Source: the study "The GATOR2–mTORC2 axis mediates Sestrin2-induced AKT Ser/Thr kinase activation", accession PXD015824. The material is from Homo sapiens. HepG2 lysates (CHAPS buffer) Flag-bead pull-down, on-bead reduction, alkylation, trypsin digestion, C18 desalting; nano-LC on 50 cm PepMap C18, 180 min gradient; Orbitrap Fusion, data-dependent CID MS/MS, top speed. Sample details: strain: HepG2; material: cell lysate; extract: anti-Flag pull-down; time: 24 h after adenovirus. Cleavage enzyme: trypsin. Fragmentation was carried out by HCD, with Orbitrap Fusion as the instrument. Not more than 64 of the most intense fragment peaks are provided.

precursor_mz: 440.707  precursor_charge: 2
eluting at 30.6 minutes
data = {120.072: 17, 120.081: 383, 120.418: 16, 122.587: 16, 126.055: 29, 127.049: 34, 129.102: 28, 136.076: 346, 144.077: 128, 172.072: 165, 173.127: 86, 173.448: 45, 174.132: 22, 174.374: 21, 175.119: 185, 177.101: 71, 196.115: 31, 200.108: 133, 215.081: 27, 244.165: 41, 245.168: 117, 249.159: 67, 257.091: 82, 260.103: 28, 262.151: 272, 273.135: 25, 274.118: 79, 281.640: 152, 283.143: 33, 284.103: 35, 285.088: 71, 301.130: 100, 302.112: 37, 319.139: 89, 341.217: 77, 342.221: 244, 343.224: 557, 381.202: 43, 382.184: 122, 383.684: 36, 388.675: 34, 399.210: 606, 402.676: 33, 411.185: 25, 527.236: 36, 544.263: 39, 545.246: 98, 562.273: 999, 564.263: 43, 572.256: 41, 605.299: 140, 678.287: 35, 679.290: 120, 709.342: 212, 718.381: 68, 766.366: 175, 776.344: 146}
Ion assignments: 120.081 [imm F] | 136.076 [imm Y] | 144.077 [a2] | 172.072 [b2] | 175.119 [y1] | 262.151 [y2] | 281.640 [y4^2] | 301.130 [b3-18] | 302.112 [b3-17] | 319.139 [b3] | 381.202 [y3-18] | 382.184 [y3-17] | 383.684 [y6^2] | 399.210 [y3] | 544.263 [y4-18] | 545.246 [y4-17] | 562.273 [y4] | 709.342 [y5] | 766.366 [y6]
Suggested sequence: NGFYHSR
Probability correct: 0.99
Formula: C39H53N13O11
Calculated mass: 879.3987 Da
Intensity explained: 60%
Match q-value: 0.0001
Protein match: Insulin-like growth factor-binding protein 1 (IGFBP1, P08833)
Residues: 209-215
Stretches of unproven order: none